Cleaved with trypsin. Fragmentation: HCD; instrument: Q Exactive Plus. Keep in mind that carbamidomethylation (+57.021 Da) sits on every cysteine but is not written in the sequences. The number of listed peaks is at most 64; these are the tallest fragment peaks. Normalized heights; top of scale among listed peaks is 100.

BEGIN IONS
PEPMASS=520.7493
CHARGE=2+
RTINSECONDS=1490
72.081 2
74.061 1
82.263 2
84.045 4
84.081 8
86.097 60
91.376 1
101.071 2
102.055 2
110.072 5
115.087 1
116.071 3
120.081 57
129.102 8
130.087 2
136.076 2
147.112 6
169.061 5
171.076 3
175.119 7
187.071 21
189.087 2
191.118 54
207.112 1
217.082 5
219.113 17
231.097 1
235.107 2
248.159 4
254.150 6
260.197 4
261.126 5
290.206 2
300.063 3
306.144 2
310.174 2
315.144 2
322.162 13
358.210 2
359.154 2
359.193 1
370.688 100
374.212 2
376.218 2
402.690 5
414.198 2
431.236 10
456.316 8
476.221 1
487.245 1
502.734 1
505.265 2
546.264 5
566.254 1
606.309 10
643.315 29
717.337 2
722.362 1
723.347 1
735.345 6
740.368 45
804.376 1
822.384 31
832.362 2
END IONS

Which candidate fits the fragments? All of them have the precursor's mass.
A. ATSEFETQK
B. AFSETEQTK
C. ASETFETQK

B.

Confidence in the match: 99%
Assigned peaks:
imm. T: 74.06
imm. E-H2O: 84.05
imm. K-NH3: 84.08
imm. Q: 101.07
imm. E: 102.06
imm. F: 120.08
y1-H2O: 129.10
y1-NH3: 130.09
y1: 147.11
a2: 191.12
b2: 219.11
y2: 248.16
b3: 306.14
y3-H2O: 358.21
int(TEQ): 359.15
y3-NH3: 359.19
y3: 376.22
y7-H2O 2+: 402.69
y8-H2O 2+: 476.22
y4-H2O: 487.25
y4: 505.27
y5: 606.31
y6-H2O: 717.34
y6: 735.35
y7-H2O: 804.38
y7: 822.38
Probably co-isolated: EGIPPDQQR (2+, m/z 520.26): y1 175.12, b2 187.07, y3 431.24, y4 546.26, y5 643.32, y6 740.37